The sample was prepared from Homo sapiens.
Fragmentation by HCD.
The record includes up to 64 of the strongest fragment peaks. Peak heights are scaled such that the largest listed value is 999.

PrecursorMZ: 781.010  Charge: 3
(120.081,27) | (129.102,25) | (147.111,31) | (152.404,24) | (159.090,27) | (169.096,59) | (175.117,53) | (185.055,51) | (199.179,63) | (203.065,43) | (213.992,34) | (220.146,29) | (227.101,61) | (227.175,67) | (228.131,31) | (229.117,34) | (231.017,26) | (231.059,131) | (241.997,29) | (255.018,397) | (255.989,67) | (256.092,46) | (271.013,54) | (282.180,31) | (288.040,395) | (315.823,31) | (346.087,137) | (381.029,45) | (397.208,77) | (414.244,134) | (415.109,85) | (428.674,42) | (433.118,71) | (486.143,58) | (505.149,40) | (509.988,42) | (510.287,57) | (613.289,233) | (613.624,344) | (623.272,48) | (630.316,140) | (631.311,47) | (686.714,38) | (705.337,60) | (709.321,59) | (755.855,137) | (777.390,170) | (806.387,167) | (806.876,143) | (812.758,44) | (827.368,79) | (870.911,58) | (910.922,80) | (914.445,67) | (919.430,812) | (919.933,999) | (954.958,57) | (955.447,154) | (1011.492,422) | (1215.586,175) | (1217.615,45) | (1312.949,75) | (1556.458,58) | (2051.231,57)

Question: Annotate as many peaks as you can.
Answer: y1 = 175.117, y4 = 414.244, y6 = 630.316, y7 = 777.390, y8 = 914.445, y9 = 1011.492, y11 = 1215.586, y13++ = 705.337, y14++ = 755.855, y15++ = 806.387, y16++ = 870.911, y17++ = 919.430, y18++ = 954.958, b2 = 231.059, b3 = 346.087, b4 = 433.118, y6-NH3 = 613.289, y17-NH3++ = 910.922, b4-H2O = 415.109, b5-H2O = 486.143, a2 = 203.065, internal AP = 169.096, internal PE = 227.101, internal PETTGH = 623.272, immonium F = 120.081, y17++ isotope = 919.933

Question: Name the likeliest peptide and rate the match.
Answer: {"DDDSAPETTGHGFPHFSEAPAR": 0.99}